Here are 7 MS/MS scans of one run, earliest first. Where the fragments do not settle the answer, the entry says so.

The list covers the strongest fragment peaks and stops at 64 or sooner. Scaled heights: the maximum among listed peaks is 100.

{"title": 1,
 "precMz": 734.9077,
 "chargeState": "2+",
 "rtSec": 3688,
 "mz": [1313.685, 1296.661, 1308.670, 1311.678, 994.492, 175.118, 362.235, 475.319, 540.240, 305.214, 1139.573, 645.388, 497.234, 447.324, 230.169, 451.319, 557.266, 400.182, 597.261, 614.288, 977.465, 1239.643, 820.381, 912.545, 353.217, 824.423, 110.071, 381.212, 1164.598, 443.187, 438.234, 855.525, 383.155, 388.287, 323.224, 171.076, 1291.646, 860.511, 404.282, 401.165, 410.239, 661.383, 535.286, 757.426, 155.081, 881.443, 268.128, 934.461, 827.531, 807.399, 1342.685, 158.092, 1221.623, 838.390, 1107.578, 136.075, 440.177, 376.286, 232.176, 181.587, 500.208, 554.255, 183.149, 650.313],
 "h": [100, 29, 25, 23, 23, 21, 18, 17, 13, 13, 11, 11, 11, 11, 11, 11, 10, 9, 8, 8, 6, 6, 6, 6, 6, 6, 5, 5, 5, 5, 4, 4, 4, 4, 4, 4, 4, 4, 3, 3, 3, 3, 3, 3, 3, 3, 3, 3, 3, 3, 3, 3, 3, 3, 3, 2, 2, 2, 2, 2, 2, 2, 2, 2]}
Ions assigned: 158.092: y1-NH3+; 175.118: y1+; 268.128: int. P[+15.9949]GP; 305.214: tag ion; 362.235: b1+; 381.212: int. LP[+15.9949]GP; 383.155: int. PP[+15.9949]GD; 438.234: int. P[+15.9949]GPLG; 443.187: y4-NH3+; 447.324: a2+; 475.319: b2+; 535.286: int. P[+15.9949]GPLGP; 540.240: y5-NH3+; 557.266: y5+; 597.261: y6-NH3+; 614.288: y6+; 645.388: b4+; 807.399: y8-NH3+; 824.423: y8+; 827.531: a6+; 855.525: b6+; 881.443: y9+; 912.545: b7+; 977.465: y10-NH3+; 994.492: y10+; 1107.578: y11+
Call: [+304.2071]-GLP[+15.9949]GPLGPP[+15.9949]GDR
Probability correct: 0.75
Alternative assignments: nothing close

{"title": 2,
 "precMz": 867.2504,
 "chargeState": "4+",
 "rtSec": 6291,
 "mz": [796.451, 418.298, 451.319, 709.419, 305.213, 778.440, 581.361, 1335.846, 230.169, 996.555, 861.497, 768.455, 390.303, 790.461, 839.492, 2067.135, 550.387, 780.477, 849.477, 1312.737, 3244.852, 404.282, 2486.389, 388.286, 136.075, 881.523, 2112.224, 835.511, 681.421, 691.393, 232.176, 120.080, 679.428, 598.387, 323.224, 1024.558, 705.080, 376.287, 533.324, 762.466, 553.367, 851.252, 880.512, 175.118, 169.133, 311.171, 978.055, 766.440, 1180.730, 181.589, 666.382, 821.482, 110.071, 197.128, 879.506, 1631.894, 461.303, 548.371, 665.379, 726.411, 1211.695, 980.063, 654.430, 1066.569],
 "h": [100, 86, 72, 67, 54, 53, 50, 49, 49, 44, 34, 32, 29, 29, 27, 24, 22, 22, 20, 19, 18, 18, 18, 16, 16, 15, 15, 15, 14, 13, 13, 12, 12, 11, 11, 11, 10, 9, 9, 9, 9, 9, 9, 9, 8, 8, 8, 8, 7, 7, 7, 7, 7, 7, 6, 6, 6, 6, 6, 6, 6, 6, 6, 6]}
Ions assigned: none
Call: not identified

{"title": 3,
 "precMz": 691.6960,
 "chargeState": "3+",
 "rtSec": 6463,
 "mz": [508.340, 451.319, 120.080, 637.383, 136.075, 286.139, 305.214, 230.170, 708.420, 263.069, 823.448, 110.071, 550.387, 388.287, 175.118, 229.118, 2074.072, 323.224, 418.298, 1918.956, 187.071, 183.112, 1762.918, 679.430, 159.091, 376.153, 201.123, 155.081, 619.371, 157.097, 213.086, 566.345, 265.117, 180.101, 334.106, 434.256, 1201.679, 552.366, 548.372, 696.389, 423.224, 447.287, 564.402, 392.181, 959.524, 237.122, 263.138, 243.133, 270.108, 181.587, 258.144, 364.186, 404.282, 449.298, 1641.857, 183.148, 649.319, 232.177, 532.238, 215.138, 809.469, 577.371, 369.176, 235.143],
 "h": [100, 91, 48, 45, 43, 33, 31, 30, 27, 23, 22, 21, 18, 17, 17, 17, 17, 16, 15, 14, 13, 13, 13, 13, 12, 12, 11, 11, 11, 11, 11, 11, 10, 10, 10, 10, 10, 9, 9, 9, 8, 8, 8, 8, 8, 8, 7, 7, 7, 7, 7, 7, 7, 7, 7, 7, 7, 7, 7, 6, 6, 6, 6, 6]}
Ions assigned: 136.075: Y immonium; 157.097: b2+; 258.144: a3+; 286.139: b3+; 305.214: tag ion; 334.106: int. M[+15.9949]DA; 364.186: int. VTY; 376.153: int. LM[+15.9949]D; 392.181: int. YVE; 451.319: y1+; 508.340: y2+; 619.371: y3-H2O+; 637.383: y3+; 649.319: b6+; 708.420: y4+; 823.448: y5+
Call: VGEVTYVELLM[+15.9949]DAEGK[+304.2071]
Probability correct: 0.99
Alternative assignments: nothing close
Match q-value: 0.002

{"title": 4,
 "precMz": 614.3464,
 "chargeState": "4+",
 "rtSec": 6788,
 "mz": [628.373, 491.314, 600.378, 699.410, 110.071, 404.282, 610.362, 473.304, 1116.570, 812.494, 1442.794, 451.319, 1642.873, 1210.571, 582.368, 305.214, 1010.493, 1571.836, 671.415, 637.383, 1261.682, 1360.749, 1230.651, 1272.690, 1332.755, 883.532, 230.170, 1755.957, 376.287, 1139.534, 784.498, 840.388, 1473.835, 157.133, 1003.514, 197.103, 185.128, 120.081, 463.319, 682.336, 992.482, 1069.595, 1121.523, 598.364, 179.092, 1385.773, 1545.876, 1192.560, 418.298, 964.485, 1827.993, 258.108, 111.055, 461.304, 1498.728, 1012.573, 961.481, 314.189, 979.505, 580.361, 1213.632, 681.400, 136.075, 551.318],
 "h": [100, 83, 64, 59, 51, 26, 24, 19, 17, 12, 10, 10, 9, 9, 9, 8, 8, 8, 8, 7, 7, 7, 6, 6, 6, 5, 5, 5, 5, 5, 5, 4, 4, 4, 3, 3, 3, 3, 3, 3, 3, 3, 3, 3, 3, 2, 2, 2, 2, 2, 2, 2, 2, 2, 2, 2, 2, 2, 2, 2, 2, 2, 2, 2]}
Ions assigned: none
Call: not identified

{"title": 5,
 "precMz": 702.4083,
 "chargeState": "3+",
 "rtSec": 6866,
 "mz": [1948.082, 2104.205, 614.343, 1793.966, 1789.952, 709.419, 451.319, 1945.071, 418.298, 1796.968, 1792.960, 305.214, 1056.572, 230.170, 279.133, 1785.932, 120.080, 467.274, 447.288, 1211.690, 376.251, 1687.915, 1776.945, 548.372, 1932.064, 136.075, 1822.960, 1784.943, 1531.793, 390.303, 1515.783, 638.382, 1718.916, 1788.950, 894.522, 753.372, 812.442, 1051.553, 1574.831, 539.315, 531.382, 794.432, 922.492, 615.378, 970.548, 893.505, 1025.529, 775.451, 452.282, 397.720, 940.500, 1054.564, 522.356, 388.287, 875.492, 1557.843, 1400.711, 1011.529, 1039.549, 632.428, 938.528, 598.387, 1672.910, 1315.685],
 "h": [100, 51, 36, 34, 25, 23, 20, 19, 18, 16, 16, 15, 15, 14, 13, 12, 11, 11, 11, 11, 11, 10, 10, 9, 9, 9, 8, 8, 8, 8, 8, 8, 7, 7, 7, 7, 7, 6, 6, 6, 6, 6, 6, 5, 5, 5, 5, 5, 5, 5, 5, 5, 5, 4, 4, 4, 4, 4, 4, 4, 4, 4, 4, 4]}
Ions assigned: none
Call: none found

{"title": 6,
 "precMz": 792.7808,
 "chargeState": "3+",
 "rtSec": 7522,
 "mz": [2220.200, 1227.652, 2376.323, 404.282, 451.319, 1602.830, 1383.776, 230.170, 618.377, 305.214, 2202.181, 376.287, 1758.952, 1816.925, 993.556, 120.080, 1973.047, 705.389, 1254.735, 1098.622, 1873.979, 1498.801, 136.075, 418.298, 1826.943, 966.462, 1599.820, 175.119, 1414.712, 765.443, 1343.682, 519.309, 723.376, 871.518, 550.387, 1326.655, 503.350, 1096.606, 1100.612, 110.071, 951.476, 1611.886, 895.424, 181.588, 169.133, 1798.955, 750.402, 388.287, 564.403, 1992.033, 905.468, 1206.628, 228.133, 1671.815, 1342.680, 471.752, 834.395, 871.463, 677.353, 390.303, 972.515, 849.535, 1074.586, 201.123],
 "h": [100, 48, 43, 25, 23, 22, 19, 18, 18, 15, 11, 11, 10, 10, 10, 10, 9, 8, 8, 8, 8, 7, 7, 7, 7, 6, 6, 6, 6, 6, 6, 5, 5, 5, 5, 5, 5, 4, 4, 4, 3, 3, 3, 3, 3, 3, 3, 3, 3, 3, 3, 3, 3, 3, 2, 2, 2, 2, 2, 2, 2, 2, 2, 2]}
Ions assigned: 120.080: F immonium; 305.214: tag ion; 376.287: a1+; 404.282: b1+; 451.319: y1+; 503.350: b2+; 550.387: y2+; 618.377: b3+; 765.443: b4+; 849.535: y5+; 871.463: y13-NH3++; 993.556: b6+; 1383.776: y10+; 1414.712: b10+; 1498.801: y11+; 1611.886: y12+; 1758.952: y13+; 1798.955: a14+; 1826.943: b14+; 1873.979: y14+; 1973.047: y15+; 2376.323: parent+
Call: [+304.2071]-VVDFIDEGVNIGLEVK[+304.2071] with a sodium ion in place of a proton (+21.982 Da); the site is not settled
Probability correct: 0.90
Alternative assignments: nothing close

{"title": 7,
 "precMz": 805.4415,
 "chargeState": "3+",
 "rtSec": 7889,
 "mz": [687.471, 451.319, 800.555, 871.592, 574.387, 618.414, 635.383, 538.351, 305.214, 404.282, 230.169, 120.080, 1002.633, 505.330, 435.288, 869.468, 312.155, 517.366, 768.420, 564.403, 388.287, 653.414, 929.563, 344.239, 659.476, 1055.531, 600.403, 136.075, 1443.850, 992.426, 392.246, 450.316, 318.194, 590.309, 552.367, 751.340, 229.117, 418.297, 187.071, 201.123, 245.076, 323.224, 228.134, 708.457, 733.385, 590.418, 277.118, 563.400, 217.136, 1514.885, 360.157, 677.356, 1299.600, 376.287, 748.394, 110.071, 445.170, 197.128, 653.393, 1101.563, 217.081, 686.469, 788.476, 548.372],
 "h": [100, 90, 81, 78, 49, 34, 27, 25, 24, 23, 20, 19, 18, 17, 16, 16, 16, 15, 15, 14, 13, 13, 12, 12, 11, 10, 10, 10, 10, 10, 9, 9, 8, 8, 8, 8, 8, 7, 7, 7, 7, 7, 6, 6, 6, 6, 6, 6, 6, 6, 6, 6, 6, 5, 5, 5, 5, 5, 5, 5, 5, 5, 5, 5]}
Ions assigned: 187.071: int. EG; 201.123: int. ID-CO; 217.081: int. TD; 229.117: int. ID; 245.076: int. DE; 305.214: tag ion; 360.157: int. MID; 376.287: a1+; 404.282: b1+; 451.319: y1+; 517.366: b2+; 574.387: b3+; 635.383: y2-H2O+; 653.393: y2+; 659.476: a4+; 687.471: b4+; 768.420: y3+; 800.555: b5+; 869.468: y4+; 871.592: b6+; 1002.633: b7+; 1055.531: y6+; 1299.600: y8+
Call: [+304.2071]-VLGILAMIDEGETDW[+15.9949]K[+304.2071]
Probability correct: 0.90
Alternative assignments: nothing close
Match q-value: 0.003

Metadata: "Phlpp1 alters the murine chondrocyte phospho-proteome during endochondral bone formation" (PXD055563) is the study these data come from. Sample organism: Mus musculus. Cell lysis in SDS/TEAB, S-trap trypsin digestion, TMTpro labelling, basic pH fractionation into 12 concatenated fractions; part analysed as total proteome, rest Fe-NTA phosphopeptide enriched; nanoLC C18 120 min gradient, Orbitrap Eclipse DDA. Sample details: material: chondrocytes; extract: total protein (unenriched); fraction: 03. Enzymatic digestion was performed using trypsin.